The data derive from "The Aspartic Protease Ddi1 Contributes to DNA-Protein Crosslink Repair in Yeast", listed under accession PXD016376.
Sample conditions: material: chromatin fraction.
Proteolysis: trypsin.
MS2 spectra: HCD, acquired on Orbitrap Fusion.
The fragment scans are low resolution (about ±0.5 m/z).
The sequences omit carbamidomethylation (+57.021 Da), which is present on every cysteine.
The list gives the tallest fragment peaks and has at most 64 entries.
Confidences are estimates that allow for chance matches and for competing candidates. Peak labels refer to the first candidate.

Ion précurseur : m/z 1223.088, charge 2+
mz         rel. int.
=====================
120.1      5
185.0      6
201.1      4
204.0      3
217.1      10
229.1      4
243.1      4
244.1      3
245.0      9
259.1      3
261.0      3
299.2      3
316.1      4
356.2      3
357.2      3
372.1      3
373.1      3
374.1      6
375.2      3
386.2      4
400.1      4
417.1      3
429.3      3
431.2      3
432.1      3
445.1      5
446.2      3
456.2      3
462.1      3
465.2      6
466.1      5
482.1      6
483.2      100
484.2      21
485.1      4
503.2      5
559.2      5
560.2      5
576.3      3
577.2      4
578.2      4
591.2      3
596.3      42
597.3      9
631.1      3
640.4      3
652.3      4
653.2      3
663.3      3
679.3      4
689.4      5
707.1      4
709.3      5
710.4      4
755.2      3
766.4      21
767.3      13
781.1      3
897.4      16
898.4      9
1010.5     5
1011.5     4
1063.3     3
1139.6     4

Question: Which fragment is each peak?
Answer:
m/z 185.0: y1 +R(+10)
m/z 299.2: y2 +N
m/z 386.2: y3 +S
m/z 483.2: y4 +P
m/z 596.3: y5 +L
m/z 709.3: y6 +L
m/z 766.4: y7 +G
m/z 897.4: y8 +M
m/z 1010.5: y9 +I
m/z 1139.6: y10 +E
m/z 245.0: b2 +ML
m/z 374.1: b3 +E
m/z 503.2: b4 +E
m/z 560.2: b5 +G
m/z 465.2: y4-H2O
m/z 356.2: b3-H2O
m/z 689.4: b6-H2O
m/z 217.1: a2
m/z 679.3: a6
m/z 120.1: immonium F
m/z 484.2: y4+i
m/z 597.3: y5+i
m/z 767.3: y7+i
m/z 898.4: y8+i

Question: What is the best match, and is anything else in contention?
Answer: MLEEGFQDELNEIMGLLPSNR(+10)
Probability correct: 99%
Next best: none found

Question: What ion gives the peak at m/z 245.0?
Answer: m/z 245.0 is identified as b2, representing the first 2 residues (ML), charge 1+.